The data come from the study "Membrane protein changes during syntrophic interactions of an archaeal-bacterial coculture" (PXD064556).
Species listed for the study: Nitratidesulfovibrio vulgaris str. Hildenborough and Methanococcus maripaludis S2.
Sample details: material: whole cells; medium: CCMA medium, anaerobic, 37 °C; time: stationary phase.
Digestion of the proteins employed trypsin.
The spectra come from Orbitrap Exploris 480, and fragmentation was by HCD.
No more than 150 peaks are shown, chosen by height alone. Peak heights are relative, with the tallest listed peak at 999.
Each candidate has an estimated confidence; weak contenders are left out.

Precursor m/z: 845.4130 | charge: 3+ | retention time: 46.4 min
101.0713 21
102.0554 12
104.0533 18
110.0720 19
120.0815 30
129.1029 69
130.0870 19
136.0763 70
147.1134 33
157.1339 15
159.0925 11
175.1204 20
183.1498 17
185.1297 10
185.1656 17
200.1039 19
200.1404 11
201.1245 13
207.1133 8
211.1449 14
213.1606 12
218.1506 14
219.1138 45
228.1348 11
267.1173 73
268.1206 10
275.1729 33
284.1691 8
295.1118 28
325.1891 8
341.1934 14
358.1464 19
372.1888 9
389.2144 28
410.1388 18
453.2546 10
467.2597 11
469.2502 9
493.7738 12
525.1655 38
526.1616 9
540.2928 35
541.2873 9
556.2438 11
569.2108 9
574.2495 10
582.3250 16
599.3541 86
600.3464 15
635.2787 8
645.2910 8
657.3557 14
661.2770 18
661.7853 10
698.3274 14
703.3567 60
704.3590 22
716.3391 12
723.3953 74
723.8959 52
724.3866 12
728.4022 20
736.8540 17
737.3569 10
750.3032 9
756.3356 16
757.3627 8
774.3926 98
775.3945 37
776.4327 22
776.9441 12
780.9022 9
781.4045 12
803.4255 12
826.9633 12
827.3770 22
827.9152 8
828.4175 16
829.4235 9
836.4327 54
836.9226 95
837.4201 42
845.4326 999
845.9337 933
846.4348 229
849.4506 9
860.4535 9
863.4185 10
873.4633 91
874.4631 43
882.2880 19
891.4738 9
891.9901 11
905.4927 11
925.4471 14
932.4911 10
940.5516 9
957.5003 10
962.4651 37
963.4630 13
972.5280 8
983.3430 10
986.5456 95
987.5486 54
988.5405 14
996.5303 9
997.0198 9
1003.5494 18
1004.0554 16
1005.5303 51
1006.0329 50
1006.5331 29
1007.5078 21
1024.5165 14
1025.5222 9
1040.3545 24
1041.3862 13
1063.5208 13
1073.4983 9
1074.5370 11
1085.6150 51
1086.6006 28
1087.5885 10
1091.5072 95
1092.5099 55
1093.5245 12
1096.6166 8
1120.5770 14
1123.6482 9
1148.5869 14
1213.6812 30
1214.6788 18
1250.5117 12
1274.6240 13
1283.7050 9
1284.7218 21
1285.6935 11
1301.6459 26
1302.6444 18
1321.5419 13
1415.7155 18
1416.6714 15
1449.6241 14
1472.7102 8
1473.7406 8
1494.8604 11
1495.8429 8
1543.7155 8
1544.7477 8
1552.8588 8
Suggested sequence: YMDDPMETGPLAQVLVAYAQGHK
Probability: 0.99
Next best: none found
Chemical formula: C112H172N28O35S2
Bonds covered: 19 of 22
Protein match: Periplasmic [NiFe] hydrogenase large subunit (hynA-1, Q72AS0)
Organism: Nitratidesulfovibrio vulgaris
Identified fragments: 774.3926 -> y7, 986.5456 -> y9, 873.4633 -> y8, 267.1173 -> a2, 136.0763 -> immonium Y, 129.1029 -> y1-H2O, 703.3567 -> y6, 987.5486 -> y9 iso1, 1005.5303 -> y19²⁺, 1085.6150 -> y10, 1006.0329 -> y19²⁺ iso1, 874.4631 -> y8 iso1, 525.1655 -> b4, 775.3945 -> y7 iso1, 540.2928 -> y5, 147.1134 -> y1, 1213.6812 -> y11, 1006.5331 -> y19²⁺ iso2, 295.1118 -> b2, 1040.3545 -> b9, 776.4327 -> y15²⁺, 704.3590 -> y6 iso1, 101.0713 -> immonium Q, 1284.7218 -> y12, 358.1464 -> internal-PME, 110.0720 -> immonium H, 200.1039 -> internal-AQ, 130.0870 -> y1-NH3, 882.2880 -> b7, 104.0533 -> immonium M, 1214.6788 -> y11 iso1, 410.1388 -> b3, 183.1498 -> internal-PL-CO, 185.1656 -> internal-VL-CO, 157.1339 -> internal-LA-CO, 1120.5770 -> y21²⁺, 341.1934 -> y3, 1449.6241 -> b13, 211.1449 -> internal-PL, 1321.5419 -> b12, 826.9633 -> y16²⁺, 102.0554 -> immonium E, 493.7738 -> y9²⁺, 1250.5117 -> b11, 213.1606 -> internal-VL, 228.1348 -> internal-QV, 200.1404 -> internal-QV-CO, 1494.8604 -> y14, 268.1206 -> a2 iso1, 983.3430 -> b8, 185.1297 -> internal-LA, 891.4738 -> y17²⁺, 997.0198 -> y19-NH3²⁺, 469.2502 -> y4, 996.5303 -> y19-H2O²⁺, 284.1691 -> y2, 757.3627 -> y7-NH3